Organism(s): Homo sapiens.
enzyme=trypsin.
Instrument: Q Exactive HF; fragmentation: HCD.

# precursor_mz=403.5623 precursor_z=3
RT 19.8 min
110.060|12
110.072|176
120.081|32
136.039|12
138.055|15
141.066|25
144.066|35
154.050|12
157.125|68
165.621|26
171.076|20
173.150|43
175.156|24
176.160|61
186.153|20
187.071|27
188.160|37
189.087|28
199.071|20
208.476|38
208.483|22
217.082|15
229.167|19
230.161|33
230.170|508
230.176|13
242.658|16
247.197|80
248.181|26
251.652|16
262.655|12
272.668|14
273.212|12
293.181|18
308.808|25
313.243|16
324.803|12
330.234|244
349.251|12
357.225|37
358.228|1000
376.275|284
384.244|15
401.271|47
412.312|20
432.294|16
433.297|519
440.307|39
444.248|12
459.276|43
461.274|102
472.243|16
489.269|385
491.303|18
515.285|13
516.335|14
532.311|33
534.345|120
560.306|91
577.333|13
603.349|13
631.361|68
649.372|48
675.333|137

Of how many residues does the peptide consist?
Peptide length = 7 residues.

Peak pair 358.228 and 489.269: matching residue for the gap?
The step is 131.041; methionine (M) has residue mass 131.040 and matches it.

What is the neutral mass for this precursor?
Neutral mass = 3 × (m/z − 1.00728) = 1207.665 Da.

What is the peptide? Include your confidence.
[TMT6plex]-QMADTGK[TMT6plex]
Match probability: 99%
Alternatives: none

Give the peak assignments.
y1 376.275 | y2 433.297 | y3 534.345 | y4 649.372 | b1 358.228 | b2 489.269 | b3 560.306 | b4 675.333 | y3-18 516.335 | y4-18 631.361 | b2-17 472.243 | a1 330.234 | a2 461.274 | a3 532.311 | int(AD) 187.071 | int(DT-28) 189.087 | int(DT-18) 199.071 | int(DT) 217.082 | intact tag 230.170

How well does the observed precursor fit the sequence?
Calc. m/z 403.5618, error +1.2 ppm.